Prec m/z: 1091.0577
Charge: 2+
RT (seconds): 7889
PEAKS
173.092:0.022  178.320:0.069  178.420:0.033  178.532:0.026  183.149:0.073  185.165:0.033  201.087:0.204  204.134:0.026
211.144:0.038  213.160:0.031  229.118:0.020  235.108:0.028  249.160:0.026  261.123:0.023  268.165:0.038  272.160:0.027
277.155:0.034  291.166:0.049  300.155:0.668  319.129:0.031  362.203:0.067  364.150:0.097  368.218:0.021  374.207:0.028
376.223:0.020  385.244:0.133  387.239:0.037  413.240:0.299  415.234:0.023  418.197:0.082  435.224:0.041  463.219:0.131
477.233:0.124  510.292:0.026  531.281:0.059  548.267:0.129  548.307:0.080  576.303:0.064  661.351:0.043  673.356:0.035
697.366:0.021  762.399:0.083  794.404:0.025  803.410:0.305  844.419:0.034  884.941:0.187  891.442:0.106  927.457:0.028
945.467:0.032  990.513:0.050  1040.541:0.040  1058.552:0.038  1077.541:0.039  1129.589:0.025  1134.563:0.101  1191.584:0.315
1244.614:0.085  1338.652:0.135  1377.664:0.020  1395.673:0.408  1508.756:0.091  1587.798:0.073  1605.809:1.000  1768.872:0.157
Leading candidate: AEVIYPIGFGGSVETLADASGK
Match probability: 0.50
Other contenders: AEVIYPIGFGGSVETIADASGK, probability 0.50
Observed mass: 2180.101 Da
Annotated peaks (best match): 173.09 (a2) | 183.15 (internal PI-CO) | 185.17 (internal VI-CO) | 201.09 (b2) | 204.13 (y2) | 211.14 (internal PI) | 213.16 (internal VI) | 229.12 (internal EV) | 249.16 (internal IY-CO) | 261.12 (internal YP) | 268.17 (internal PIG) | 272.16 (a3) | 277.16 (internal IY) | 291.17 (y3) | 300.16 (b3) | 362.20 (y4) | 374.21 (internal IYP) | 376.22 (internal VIY) | 385.24 (a4) | 413.24 (b4) | 415.23 (internal PIGF) | 477.23 (y5) | 548.27 (y6) | 548.31 (a5) | 576.30 (b5) | 661.35 (y7) | 673.36 (b6) | 762.40 (y8) | 794.40 (y17-H2O 2+) | 803.41 (y17 2+) | 884.94 (y18 2+) | 891.44 (y9) | 1077.54 (y11) | 1134.56 (y12) | 1338.65 (y14) | 1377.66 (y15-H2O) | 1395.67 (y15) | 1508.76 (y16) | 1587.80 (y17-H2O) | 1605.81 (y17) | 1768.87 (y18)

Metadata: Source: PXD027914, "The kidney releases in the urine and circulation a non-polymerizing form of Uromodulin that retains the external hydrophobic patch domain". Recorded for this sample: organism: Homo sapiens; method: Orbitrap Fusion Lumos, trypsin digest, EThcD. Peptides were generated by digestion with trypsin. Fragmentation was carried out by HCD.